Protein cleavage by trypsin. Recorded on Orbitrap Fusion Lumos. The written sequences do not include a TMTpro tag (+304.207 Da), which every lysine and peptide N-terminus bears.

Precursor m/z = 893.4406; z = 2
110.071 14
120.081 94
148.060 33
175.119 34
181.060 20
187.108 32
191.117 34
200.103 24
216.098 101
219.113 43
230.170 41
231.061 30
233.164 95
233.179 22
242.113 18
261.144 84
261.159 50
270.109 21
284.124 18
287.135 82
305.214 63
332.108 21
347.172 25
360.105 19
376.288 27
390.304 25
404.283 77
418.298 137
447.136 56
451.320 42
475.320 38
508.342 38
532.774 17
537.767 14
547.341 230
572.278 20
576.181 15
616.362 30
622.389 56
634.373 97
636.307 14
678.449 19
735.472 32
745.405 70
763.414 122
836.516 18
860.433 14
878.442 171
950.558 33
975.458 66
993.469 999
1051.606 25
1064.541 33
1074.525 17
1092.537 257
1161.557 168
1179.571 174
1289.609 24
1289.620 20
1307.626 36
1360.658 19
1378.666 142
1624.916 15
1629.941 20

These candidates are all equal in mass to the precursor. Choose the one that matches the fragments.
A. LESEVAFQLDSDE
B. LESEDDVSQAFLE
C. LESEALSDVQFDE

B, namely LESEDDVSQAFLE.

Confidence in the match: 99%
Fragment matches: b6 993.469; b7 1092.537; b2 547.341; b8 1179.571; b5 878.442; b8-H2O 1161.557; b10 1378.666; b1 418.298; b4 763.414; SQ internal 216.098; b3 634.373; FL-CO internal 233.164; imm. F 120.081; y2 261.144; SQA internal 287.135; b4-H2O 745.405; b6-H2O 975.458; tag ion 305.214; SEDD internal 447.136; FL internal 261.159; AF internal 219.113; b9 1307.626; AF-CO internal 191.117; a7 1064.541; y1 148.060; VS internal 187.108; b3-H2O 616.362; DD internal 231.061; QAF internal 347.172; a1 390.304; QA internal 200.103; SED internal 332.108; b9-H2O 1289.620; b10-H2O 1360.658; EDD internal 360.105; b7-H2O 1074.525; b5-H2O 860.433